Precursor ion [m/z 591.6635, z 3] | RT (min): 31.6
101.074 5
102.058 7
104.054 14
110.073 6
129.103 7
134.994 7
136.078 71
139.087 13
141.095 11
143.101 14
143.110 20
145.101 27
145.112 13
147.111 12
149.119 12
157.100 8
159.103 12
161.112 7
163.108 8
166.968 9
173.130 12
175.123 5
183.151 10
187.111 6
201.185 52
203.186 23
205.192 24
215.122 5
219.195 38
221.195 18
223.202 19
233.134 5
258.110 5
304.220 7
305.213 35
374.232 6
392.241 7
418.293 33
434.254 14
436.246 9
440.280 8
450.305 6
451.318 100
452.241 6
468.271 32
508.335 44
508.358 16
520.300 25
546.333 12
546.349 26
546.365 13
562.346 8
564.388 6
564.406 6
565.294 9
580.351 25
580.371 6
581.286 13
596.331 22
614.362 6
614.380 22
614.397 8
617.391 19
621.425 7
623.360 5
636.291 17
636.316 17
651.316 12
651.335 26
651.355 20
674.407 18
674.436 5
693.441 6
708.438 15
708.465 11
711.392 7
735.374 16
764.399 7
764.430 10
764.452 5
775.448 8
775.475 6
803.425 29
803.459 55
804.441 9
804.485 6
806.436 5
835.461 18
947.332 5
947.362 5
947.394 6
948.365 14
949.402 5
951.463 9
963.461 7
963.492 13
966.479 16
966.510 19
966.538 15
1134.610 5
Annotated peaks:
ion	m/z
y1 +K(+304.21)	451.318
y2 +E	580.371
y3 +I	693.441
b1 +(+304.21)-S	392.241
b2 +Q	520.300
b3 +M	651.335
b4 +L	764.430
b5 +A	835.461
b6 +M	966.510
y2-H2O	562.346
a3	623.360
imm(M)	104.054
cleaved tag	305.213
Interpretation: (+304.21)-SQMLAMNIEK(+304.21)
Match probability: 0.99
Not ruled out: none
Chemical formula: C62[13C]14H133N19[15N]2O22S2; Monoisotopic mass: 1771.9786 Da; Explained intensity: 18%; Cleavages seen: 9 of 9; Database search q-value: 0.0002; Organism: Felis catus; Precursor neutral mass: 1771.969 Da; Order not fixed by the main ion series: none

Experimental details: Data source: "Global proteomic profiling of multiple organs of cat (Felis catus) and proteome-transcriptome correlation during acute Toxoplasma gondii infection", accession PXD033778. Origin (species): Felis catus. Conditions of this sample: time: 7 days post-infection. The enzyme used for digestion was trypsin. The measurements were made on TripleTOF 5600.